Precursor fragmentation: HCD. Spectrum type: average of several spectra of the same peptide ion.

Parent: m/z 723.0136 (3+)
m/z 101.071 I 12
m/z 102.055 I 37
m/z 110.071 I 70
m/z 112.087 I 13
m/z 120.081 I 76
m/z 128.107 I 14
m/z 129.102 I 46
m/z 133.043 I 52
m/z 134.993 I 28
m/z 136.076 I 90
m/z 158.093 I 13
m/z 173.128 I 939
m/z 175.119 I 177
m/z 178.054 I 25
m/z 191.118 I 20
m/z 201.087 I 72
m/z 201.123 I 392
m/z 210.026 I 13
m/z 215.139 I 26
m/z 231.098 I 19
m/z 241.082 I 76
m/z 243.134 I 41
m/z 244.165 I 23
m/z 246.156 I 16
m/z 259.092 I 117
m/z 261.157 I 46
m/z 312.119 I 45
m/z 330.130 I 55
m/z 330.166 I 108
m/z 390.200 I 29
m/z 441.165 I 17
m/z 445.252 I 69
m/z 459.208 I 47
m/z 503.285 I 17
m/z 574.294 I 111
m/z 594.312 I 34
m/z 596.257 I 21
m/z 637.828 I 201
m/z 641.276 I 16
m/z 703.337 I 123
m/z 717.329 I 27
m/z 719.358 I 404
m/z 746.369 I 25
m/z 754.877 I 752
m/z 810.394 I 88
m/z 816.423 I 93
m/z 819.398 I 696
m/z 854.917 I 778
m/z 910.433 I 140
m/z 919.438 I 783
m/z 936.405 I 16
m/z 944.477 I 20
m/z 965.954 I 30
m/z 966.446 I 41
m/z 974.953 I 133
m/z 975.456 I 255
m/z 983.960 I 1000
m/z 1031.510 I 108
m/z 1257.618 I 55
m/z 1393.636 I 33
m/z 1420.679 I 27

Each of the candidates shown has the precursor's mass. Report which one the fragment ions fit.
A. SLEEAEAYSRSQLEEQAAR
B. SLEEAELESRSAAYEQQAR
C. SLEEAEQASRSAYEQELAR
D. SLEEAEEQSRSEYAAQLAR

The answer is SLEEAEAYSRSQLEEQAAR, option A. b and y ions matched: 19 for A, 10 for B, 10 for C and 10 for D.

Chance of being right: 99%
Fragment assignments:
ion	m/z
y1	175.119
y2	246.156
y4	445.252
y5	574.294
y6	703.337
y7	816.423
y8	944.477
y9	1031.510
y10++	594.312
y11++	637.828
y12++	719.358
y13++	754.877
y14++	819.398
y15++	854.917
y16++	919.438
y17++	983.960
b2	201.123
b3	330.166
b4	459.208
y1-NH3	158.093
y11-NH3	1257.618
y12-NH3	1420.679
y13-NH3++	746.369
y14-H2O++	810.394
y16-H2O++	910.433
y17-H2O++	974.953
b6-H2O	641.276
a2	173.128
int. EA	201.087
int. LE-CO	215.139
int. EE-CO	231.098
int. EE-H2O	241.082
int. LE	243.134
int. EE	259.092
int. EEA-H2O	312.119
int. EEA	330.130
Q immonium	101.071
E immonium	102.055
R-NH3 immonium	112.087
Y immonium	136.076
y17-H2O++ 13C	975.456